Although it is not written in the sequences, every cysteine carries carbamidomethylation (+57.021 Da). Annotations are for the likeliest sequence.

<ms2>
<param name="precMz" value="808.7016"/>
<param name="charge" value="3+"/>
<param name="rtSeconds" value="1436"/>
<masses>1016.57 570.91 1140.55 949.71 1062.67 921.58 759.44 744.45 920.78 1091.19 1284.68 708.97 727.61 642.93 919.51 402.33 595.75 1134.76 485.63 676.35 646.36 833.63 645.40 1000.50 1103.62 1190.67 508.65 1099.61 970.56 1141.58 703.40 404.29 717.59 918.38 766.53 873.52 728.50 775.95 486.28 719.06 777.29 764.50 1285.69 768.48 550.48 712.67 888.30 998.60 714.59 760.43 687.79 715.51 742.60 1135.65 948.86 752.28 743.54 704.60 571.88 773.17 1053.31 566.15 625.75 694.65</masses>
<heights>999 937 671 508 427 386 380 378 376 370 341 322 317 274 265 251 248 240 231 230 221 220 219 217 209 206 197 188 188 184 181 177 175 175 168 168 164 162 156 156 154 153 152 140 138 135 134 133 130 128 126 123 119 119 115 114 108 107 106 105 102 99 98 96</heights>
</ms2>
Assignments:
703.40	y7
873.52	y9
970.56	y10
1140.55	y12
570.91	y12^2
777.29	y17^2
833.63	y18^2
759.44	b8
1000.50	b11
1099.61	b12
550.48	b12^2
1284.68	b14
642.93	b14^2
727.61	b16^2
719.06	b16-H2O^2
1141.58	y12 isotope
1285.69	b14 isotope
Candidates, best first:
1) GESGNKGEP[Oxidation]GAVGQP[Oxidation]GPP[Oxidation]GPSGEEGK, 40%
2) anything else, 60%
Observed mass: 2423.083 Da

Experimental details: The proteins underwent trypsin digestion. Run on LTQ Orbitrap Velos, fragmented with CID. Low-resolution MS/MS; allow 0.5 m/z on fragment masses.